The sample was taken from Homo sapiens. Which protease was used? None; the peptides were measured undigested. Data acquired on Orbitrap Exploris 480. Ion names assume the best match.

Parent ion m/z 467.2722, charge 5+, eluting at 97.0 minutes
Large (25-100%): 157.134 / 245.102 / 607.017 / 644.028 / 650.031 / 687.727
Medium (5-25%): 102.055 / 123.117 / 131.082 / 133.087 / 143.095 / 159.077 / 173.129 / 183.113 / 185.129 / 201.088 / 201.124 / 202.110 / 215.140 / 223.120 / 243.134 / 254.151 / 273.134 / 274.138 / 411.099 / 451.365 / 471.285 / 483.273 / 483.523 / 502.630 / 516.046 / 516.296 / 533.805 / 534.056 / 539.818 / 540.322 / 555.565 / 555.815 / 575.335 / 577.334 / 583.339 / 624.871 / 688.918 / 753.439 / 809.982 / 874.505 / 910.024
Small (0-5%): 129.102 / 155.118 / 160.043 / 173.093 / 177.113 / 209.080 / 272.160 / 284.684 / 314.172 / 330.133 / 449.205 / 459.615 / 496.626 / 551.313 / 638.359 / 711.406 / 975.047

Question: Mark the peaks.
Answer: 102.055: Imm-E; 131.082: int(SA-CO); 157.134: int(AI-CO); 159.077: int(SA); 173.093: int(EA-CO); 173.129: a2; 183.113: b2-H2O; 185.129: int(AI); 201.088: int(EA); 201.124: b2; 215.140: int(IE-CO); 243.134: int(IE); 254.151: b3-H2O; 272.160: b3; 314.172: int(AIE); 330.133: int(EAE); 459.615: y12^3+; 471.285: y8^2+; 502.630: y13^3+; 539.818: y9^2+; 540.322: y14^3+; 575.335: y10^2+; 583.339: y15^3+; 607.017: y16^3+; 624.871: y11^2+; 650.031: y17^3+; 687.727: y18^3+; 688.918: y12^2+; 711.406: y19^3+; 753.439: y13^2+; 809.982: y14^2+; 874.505: y15^2+; 910.024: y16^2+

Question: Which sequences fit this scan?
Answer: LSAIEAELEKVAHQLQALRRG, probability 90%